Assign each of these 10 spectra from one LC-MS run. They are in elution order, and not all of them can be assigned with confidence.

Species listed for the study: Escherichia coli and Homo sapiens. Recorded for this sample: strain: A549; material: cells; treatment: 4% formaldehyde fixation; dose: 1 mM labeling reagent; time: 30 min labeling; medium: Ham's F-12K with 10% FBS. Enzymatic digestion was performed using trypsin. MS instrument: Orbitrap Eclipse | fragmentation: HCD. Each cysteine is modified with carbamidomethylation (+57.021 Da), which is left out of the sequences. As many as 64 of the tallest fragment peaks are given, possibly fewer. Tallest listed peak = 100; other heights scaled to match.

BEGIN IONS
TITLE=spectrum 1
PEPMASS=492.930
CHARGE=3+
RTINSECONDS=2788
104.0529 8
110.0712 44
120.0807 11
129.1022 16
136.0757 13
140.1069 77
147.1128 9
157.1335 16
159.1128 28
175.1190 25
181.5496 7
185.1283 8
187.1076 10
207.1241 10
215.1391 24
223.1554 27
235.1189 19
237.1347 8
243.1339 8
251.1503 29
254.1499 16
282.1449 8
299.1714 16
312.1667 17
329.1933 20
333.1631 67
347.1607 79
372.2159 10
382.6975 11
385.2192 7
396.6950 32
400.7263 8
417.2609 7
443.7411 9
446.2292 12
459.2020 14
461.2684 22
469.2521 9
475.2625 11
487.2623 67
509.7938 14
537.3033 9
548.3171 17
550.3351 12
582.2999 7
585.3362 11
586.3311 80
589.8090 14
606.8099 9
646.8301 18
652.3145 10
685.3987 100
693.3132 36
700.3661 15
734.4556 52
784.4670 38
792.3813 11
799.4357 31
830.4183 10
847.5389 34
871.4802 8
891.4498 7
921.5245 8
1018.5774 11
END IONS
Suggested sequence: (prop)-KNCPHVVVGTPGR
ID confidence: moderate, 70%
Alternative assignments: K(prop)NCPHVVVGTPGR (very low, 20%)
Too few site-determining ions to place the modification firmly.
Taxon: Homo sapiens | Neutral mass: 1475.768 Da
Annotation (first sequence): {"y1": 175.1190, "y3": 329.1933, "y5": 487.2623, "y6": 586.3311, "y7": 685.3987, "y8": 784.4670, "y9": 921.5245, "y9++": 461.2684, "y10": 1018.5774, "y10++": 509.7938, "y11++": 589.8090, "y12++": 646.8301, "b1": 185.1283, "b2": 299.1714, "b3": 459.2020, "b5": 693.3132, "b5++": 347.1607, "b6": 792.3813, "b6++": 396.6950, "b7": 891.4498, "b7++": 446.2292, "y3-NH3": 312.1667, "y5-H2O": 469.2521, "b2-NH3": 282.1449, "a1": 157.1335, "internal PH-CO": 207.1241, "internal PH": 235.1189, "internal HV": 237.1347, "imm(H)": 110.0712}

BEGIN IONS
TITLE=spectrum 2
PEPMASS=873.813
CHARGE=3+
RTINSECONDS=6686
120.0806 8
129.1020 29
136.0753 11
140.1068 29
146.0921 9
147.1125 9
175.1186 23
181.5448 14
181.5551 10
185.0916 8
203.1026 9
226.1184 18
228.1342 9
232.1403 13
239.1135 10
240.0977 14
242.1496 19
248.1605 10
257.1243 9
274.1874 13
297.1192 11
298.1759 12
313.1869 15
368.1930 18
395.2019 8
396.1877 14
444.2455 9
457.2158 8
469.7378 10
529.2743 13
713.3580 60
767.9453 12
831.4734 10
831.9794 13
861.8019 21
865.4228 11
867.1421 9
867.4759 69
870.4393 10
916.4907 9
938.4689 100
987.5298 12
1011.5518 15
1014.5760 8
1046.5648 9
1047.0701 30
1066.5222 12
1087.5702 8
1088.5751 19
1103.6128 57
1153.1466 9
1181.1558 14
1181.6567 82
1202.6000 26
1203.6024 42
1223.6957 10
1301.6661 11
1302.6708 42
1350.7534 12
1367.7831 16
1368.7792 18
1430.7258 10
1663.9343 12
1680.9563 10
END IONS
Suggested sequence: QQGVLALRPYLQK(prop)QPQPSPAEGR via the M+2 peak
ID confidence: very low, 30%
Alternative assignments: QQGVLALRPYLQ(deam)K(prop)QPQPSPAEGR via the M+1 peak (very low, 10%)
Deamidation and a 13C precursor both add about 1 Da.
Neutral mass: 2618.417 Da (M+2 peak)
Annotation (first sequence): {"y1": 175.1186, "y2": 232.1403, "y5": 529.2743, "y7": 713.3580, "y9": 938.4689, "y9++": 469.7378, "y10": 1066.5222, "y18++": 1046.5648, "y21++": 1181.1558, "b2": 257.1243, "b12": 1367.7831, "b2-H2O": 239.1135, "b2-NH3": 240.0977, "b3-NH3": 297.1192, "b4-H2O": 395.2019, "b4-NH3": 396.1877, "b12-NH3": 1350.7534, "b13-NH3++": 767.9453, "b14-H2O++": 831.4734, "prec-H2O+++": 867.1421, "prec-NH3+++": 867.4759, "imm(Y)": 136.0753, "b14-H2O++ M+1": 831.9794, "y18++ M+1": 1047.0701, "y21++ M+1": 1181.6567, "b12 M+1": 1368.7792}

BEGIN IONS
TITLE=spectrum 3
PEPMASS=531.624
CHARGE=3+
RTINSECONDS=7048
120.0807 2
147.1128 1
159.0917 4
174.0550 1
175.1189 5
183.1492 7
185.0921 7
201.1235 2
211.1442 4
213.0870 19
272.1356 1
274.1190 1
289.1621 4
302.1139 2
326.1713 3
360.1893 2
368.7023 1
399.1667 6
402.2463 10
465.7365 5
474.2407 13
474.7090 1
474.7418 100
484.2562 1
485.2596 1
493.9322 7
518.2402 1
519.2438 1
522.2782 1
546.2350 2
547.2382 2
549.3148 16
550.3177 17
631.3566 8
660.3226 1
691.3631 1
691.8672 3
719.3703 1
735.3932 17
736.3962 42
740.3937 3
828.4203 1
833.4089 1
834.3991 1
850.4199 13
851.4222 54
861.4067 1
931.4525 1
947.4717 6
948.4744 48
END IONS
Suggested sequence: LPGELAK(prop)HAVSEGTK
ID confidence: very low, 35%
Neutral mass: 1591.850 Da
Annotation: {"y1": 147.1128, "y7": 691.3631, "y8": 828.4203, "y13++": 691.8672, "y14++": 740.3937, "y14+++": 493.9322, "b2": 211.1442, "a2": 183.1492}

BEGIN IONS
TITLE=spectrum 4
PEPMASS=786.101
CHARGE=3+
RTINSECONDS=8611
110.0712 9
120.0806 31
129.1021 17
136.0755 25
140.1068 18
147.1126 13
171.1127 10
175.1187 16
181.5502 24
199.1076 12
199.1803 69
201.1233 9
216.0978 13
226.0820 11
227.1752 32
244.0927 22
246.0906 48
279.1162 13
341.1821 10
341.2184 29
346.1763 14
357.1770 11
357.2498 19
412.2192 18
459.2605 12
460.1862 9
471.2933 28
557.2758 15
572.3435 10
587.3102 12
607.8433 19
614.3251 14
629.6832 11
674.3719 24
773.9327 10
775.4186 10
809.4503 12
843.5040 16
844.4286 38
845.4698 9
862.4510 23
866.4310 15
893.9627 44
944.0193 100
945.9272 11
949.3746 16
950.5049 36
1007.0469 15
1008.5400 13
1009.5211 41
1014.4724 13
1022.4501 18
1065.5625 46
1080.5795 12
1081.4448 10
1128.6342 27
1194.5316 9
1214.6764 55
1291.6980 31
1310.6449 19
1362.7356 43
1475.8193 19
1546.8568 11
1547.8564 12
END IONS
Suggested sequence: IINEPTAAAIAYGLDK(prop)KVGAER
ID confidence: very low, 20%
Alternative assignments: IINEPTAAAIAYGLDKK(prop)VGAER (very low, 15%)
Too few site-determining ions to place the modification firmly.
Neutral mass: 2355.281 Da
Annotation (first sequence): {"y1": 175.1187, "y7": 843.5040, "y10": 1128.6342, "y11": 1291.6980, "y12": 1362.7356, "y13": 1475.8193, "y14": 1546.8568, "y14++": 773.9327, "y15++": 809.4503, "y18++": 944.0193, "y19++": 1008.5400, "y20++": 1065.5625, "b2": 227.1752, "b3": 341.2184, "a2": 199.1803, "internal PTAA": 341.1821, "internal INE": 357.1770, "internal PTAAA": 412.2192, "imm(Y)": 136.0755, "y14 M+1": 1547.8564}

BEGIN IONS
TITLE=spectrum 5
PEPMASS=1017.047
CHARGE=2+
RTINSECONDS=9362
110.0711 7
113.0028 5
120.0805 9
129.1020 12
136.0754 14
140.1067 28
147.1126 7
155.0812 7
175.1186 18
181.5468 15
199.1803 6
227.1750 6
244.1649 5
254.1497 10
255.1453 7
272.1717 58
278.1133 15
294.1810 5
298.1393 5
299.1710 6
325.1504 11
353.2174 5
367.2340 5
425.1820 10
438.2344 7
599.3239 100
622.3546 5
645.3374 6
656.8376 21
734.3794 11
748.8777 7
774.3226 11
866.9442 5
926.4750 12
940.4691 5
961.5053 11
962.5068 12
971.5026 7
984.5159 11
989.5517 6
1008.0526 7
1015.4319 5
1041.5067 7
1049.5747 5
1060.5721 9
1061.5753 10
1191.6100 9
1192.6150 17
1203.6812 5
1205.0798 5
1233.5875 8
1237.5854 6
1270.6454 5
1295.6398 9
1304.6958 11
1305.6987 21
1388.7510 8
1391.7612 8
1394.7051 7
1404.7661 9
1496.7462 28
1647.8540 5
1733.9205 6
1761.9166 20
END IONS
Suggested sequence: LSK(prop)N(deam)EVLMVNIGSLSTGGR via the M+1 peak
ID confidence: very low, 25%
Alternative assignments: LSK(prop)NEVLMVNIGSLSTGGR via the M+2 peak (very low, 10%)
Deamidation and a 13C precursor both add about 1 Da.
Neutral mass: 2032.079 Da (M+1 peak)
Annotation (first sequence): {"y1": 175.1186, "y8": 734.3794, "y10": 961.5053, "y11": 1060.5721, "y12": 1191.6100, "y13": 1304.6958, "b3-H2O": 367.2340, "y10 M+1": 962.5068, "y11 M+1": 1061.5753, "y12 M+1": 1192.6150, "y13 M+1": 1305.6987}

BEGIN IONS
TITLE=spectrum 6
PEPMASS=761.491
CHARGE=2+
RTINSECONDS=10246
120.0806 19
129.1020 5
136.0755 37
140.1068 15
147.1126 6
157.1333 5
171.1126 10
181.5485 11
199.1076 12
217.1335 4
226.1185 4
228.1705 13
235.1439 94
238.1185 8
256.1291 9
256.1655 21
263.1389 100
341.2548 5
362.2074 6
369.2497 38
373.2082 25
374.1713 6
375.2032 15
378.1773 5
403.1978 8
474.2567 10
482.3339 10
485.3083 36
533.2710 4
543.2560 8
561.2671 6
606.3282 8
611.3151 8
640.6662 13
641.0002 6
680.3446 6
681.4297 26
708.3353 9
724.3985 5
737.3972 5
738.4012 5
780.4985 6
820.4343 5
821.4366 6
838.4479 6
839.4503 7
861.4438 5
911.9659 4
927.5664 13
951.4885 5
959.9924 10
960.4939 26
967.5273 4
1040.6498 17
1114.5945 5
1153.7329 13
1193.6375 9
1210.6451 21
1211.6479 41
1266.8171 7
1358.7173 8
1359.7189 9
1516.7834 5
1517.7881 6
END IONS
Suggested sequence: K(prop)AIIIFVPVPQLK
ID confidence: high, 90%
PTMs: propionylation on K1 | Elemental formula: C76H128N16O16 | Share of listed intensity explained: 27% | Taxon: Homo sapiens | Neutral mass: 1520.967 Da
Annotation: {"y1": 147.1126, "y4": 485.3083, "y6": 681.4297, "y7": 780.4985, "y8": 927.5664, "y9": 1040.6498, "y10": 1153.7329, "y11": 1266.8171, "b2": 256.1655, "b3": 369.2497, "b4": 482.3339, "y1-H2O": 129.1020, "a1": 157.1333, "a2": 228.1705, "a3": 341.2548, "imm(F)": 120.0806}

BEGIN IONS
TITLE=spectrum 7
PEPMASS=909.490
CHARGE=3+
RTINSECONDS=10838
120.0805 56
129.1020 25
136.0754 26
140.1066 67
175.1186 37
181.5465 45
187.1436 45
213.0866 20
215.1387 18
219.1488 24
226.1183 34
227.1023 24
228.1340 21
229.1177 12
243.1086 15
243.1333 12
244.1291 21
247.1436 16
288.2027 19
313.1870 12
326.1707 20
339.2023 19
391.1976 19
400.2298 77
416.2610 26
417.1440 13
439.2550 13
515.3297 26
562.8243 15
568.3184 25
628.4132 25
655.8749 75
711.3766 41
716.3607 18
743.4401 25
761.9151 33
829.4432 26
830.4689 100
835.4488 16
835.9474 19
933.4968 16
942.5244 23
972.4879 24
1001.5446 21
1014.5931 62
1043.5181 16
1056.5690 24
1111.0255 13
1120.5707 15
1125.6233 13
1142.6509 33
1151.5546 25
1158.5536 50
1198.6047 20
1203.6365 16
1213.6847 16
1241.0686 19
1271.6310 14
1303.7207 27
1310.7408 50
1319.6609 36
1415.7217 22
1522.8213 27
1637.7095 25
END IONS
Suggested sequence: DKFPEVIINFPDPAQK(prop)SDIVQLR via the M+1 peak
ID confidence: high, 90%
PTMs: propionylation on K16 | Elemental formula: C125H197N31O37 | Share of listed intensity explained: 56% | Taxon: Homo sapiens | Neutral mass: 2725.448 Da (M+1 peak)
Annotation: {"y1": 175.1186, "y2": 288.2027, "y3": 416.2610, "y4": 515.3297, "y5": 628.4132, "y6": 743.4401, "y7": 830.4689, "y8": 1014.5931, "y9": 1142.6509, "y10": 1213.6847, "y11": 1310.7408, "y11++": 655.8749, "y13": 1522.8213, "y13++": 761.9151, "y14++": 835.4488, "b2": 244.1291, "b3": 391.1976, "b6": 716.3607, "b7": 829.4432, "b8": 942.5244, "b9": 1056.5690, "b10": 1203.6365, "b12": 1415.7217, "y9-NH3": 1125.6233, "y9-H2O++": 562.8243, "b2-H2O": 226.1183, "b2-NH3": 227.1023, "internal PD": 213.0866, "internal IN": 228.1340, "internal EV": 229.1177, "internal QK(prop)": 313.1870, "internal PEV": 326.1707, "internal PEVI": 439.2550, "imm(F)": 120.0805, "y14++ M+1": 835.9474}

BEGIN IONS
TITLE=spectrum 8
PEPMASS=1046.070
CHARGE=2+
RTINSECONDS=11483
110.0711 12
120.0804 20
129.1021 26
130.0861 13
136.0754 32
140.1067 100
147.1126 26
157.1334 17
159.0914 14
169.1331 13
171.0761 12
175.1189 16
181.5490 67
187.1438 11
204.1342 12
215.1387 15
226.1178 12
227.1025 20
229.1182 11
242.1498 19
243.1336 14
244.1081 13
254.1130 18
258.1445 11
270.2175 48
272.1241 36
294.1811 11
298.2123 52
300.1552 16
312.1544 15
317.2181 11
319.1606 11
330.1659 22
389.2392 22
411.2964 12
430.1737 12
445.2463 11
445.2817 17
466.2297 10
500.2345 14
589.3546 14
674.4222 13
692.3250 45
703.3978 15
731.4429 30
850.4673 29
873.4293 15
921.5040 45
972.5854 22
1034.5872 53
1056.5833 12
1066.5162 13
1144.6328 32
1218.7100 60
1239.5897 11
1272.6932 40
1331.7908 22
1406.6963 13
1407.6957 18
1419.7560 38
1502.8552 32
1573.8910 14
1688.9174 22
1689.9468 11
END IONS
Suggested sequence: STTLDAGNIK(prop)LAFNSLLEK
ID confidence: high, 90%
PTMs: propionylation on K10 | Elemental formula: C93H155N23O31 | Share of listed intensity explained: 39% | Taxon: Homo sapiens | Neutral mass: 2090.125 Da
Annotation: {"y1": 147.1126, "y3": 389.2392, "y5": 589.3546, "y6": 703.3978, "y7": 850.4673, "y8": 921.5040, "y9": 1034.5872, "y10": 1218.7100, "y11": 1331.7908, "y13": 1502.8552, "y14": 1573.8910, "y15": 1688.9174, "b9": 873.4293, "y1-H2O": 129.1021, "y1-NH3": 130.0861, "y2-H2O": 258.1445, "b2-H2O": 171.0761, "b3-H2O": 272.1241, "b5-H2O": 500.2345, "internal LDA": 300.1552, "internal TLD-H2O": 312.1544, "internal TLD": 330.1659, "internal IK(prop)L": 411.2964, "imm(F)": 120.0804}

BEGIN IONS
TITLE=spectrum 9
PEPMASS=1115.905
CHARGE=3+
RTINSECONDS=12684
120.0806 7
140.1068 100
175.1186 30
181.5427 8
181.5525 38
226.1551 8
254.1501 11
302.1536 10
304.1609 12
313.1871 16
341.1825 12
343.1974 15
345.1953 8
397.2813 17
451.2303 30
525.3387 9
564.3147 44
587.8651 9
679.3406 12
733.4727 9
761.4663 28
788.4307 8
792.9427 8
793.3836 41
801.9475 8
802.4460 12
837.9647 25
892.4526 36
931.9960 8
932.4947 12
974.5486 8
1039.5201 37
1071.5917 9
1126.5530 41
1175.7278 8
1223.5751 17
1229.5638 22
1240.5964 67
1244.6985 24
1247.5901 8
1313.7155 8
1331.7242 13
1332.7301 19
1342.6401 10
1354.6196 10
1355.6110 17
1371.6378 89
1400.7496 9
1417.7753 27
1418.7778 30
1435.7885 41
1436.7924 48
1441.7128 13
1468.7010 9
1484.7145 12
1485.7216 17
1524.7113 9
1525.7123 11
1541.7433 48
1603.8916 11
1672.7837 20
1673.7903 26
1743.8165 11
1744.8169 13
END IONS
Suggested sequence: VLK(prop)QVHPDTGISSK(prop)AMGIMNSFVNDIFER
ID confidence: high, 90%
PTMs: propionylation on K3 and propionylation on K14 | Elemental formula: C148H237N39O45S2 | Share of listed intensity explained: 62% | Neutral mass: 3344.693 Da
Annotation: {"y1": 175.1186, "y2": 304.1609, "y3": 451.2303, "y4": 564.3147, "y5": 679.3406, "y6": 793.3836, "y7": 892.4526, "y8": 1039.5201, "y9": 1126.5530, "y10": 1240.5964, "y11": 1371.6378, "y12": 1484.7145, "y13": 1541.7433, "y14": 1672.7837, "y15": 1743.8165, "b3": 397.2813, "b4": 525.3387, "b6": 761.4663, "b11": 1244.6985, "b12": 1331.7242, "b14++": 801.9475, "y10-NH3": 1223.5751, "y11-NH3": 1354.6196, "y13-NH3": 1524.7113, "b12-H2O": 1313.7155, "b13-H2O": 1400.7496, "b14-H2O++": 792.9427, "a6": 733.4727, "internal MGI": 302.1536, "internal K(prop)Q": 313.1871, "internal SK(prop)A": 343.1974, "imm(F)": 120.0806, "b14++ M+1": 802.4460, "b12 M+1": 1332.7301, "y12 M+1": 1485.7216, "y13-NH3 M+1": 1525.7123, "y14 M+1": 1673.7903, "y15 M+1": 1744.8169}

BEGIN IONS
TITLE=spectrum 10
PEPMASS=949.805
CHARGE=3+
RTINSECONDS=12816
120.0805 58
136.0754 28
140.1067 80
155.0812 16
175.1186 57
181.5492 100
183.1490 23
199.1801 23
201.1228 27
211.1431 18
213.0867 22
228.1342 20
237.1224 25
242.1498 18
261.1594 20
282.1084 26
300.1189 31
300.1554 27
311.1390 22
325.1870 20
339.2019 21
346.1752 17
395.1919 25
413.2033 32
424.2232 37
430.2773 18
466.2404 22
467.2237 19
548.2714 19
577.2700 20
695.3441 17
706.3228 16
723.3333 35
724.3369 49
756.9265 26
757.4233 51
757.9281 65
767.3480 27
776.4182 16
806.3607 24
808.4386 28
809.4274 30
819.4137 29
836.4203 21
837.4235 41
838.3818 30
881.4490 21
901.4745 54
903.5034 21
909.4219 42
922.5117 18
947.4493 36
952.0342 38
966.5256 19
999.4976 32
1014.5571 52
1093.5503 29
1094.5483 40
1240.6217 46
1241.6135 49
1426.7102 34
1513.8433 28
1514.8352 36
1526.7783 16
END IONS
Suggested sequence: TYTDELTPIESAVSVFK(prop)AANWYER via the M+1 peak
ID confidence: low, 40%
Neutral mass: 2846.393 Da (M+1 peak)
Annotation: {"y1": 175.1186, "y3": 467.2237, "y5": 767.3480, "y6": 838.3818, "y7": 909.4219, "y8": 1093.5503, "y9": 1240.6217, "y11": 1426.7102, "b6": 723.3333, "b7-H2O": 806.3607, "a2": 237.1224, "imm(F)": 120.0805, "imm(Y)": 136.0754, "b6 M+1": 724.3369, "y8 M+1": 1094.5483}